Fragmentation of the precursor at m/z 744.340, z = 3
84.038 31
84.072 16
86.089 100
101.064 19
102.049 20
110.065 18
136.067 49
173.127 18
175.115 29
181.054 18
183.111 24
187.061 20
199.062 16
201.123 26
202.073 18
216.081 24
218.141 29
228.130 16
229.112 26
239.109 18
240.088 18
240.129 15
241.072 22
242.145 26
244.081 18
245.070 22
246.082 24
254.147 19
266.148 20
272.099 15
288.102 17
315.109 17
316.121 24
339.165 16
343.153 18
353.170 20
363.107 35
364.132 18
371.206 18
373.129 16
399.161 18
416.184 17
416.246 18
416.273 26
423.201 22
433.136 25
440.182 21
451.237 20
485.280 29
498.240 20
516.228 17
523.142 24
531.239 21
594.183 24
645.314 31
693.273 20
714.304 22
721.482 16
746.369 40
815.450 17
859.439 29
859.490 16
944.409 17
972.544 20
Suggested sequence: C(cam)MAC(cam)AVVTVEEGIADEFMAK, 60%
Observed mass: 2229.998 Da
Fragment matches:
| m/z | ion |
|---|---|
| 201.123 | y2-NH3 |
| 594.183 | b5 |
| 523.142 | b4 |
| 101.064 | y2-NH3++ |

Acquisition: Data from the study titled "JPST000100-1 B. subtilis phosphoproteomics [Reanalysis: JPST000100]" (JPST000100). Source species: Bacillus subtilis. Conditions of this sample: extract: phosphopeptide enrichment. Digest: trypsin. Measured on TripleTOF 5600.